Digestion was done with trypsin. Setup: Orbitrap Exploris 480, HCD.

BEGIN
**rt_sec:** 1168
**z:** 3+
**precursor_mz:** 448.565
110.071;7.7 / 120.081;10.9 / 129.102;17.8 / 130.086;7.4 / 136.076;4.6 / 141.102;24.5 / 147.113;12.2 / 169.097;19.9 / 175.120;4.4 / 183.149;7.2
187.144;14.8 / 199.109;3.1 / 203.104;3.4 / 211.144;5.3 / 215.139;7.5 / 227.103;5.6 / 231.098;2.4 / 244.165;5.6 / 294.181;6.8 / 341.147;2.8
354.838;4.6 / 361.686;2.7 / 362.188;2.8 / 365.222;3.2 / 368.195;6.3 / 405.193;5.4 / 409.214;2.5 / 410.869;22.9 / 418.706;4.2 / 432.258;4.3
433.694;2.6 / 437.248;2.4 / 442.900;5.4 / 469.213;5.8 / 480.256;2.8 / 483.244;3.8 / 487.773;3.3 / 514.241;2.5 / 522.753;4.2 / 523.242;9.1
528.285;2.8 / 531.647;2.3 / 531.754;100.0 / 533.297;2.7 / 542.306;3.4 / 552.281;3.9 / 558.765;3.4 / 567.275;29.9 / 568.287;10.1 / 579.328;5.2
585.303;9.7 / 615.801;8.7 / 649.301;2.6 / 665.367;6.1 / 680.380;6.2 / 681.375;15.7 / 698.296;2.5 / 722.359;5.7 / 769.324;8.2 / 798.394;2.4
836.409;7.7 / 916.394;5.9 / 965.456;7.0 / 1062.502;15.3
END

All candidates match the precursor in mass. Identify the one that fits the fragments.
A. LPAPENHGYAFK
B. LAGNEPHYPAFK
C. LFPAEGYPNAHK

Selected: A, LPAPENHGYAFK.

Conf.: 99%
Labelled peaks: y1 = 147.113, y2 = 294.181, y3 = 365.222, y4 = 528.285, y5 = 585.303, y6 = 722.359, y6^2 = 361.686, y7 = 836.409, y7^2 = 418.706, y8 = 965.456, y9 = 1062.502, y9^2 = 531.754, y9^3 = 354.838, y10^2 = 567.275, y11^2 = 615.801, y11^3 = 410.869, b2 = 211.144, y1-H2O = 129.102, y1-NH3 = 130.086, y9-H2O^2 = 522.753, y9-NH3^2 = 523.242, y10-NH3^2 = 558.765, b8-H2O = 798.394, a2 = 183.149, internal-PA-CO = 141.102, internal-PA = 169.097, internal-PE-CO = 199.109, internal-PE = 227.103, internal-PEN = 341.147, immonium H = 110.071, immonium F = 120.081, immonium Y = 136.076